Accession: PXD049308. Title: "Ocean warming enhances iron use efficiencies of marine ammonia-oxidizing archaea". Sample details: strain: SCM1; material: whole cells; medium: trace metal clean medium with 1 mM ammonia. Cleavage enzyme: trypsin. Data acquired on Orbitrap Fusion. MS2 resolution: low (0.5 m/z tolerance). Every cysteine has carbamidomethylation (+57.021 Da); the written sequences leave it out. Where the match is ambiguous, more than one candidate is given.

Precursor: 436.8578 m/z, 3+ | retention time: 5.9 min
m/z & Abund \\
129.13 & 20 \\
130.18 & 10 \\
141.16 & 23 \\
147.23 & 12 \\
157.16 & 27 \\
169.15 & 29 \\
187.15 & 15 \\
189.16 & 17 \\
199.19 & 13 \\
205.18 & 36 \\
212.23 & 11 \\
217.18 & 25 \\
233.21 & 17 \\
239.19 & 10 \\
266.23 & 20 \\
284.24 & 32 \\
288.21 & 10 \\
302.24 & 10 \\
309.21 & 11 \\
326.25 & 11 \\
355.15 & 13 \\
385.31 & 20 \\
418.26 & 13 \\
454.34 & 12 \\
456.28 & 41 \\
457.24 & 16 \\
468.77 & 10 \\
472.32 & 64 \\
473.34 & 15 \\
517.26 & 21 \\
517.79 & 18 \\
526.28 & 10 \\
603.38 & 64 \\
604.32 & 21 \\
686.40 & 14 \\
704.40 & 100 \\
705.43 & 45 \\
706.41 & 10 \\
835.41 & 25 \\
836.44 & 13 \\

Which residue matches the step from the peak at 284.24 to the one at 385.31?
The spacing of 101.07 matches threonine (T), whose residue mass is 101.05.

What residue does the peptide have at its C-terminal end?
It is lysine (K).

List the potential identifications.
EGADTMTMSTHK, 0.99

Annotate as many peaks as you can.
129.13 y1-H2O, 147.23 y1, 169.15 b2-H2O, 187.15 b2, 266.23 y2-H2O, 284.24 y2, 302.24 y5++, 355.15 b4-H2O, 385.31 y3, 418.26 y7++, 456.28 b5-H2O, 457.24 b5-H2O 13C, 468.77 y8++, 472.32 y4, 473.34 y4 13C, 526.28 y9++, 603.38 y5, 604.32 y5 13C, 686.40 y6-H2O, 704.40 y6, 705.43 y6 13C, 835.41 y7, 836.44 y7 13C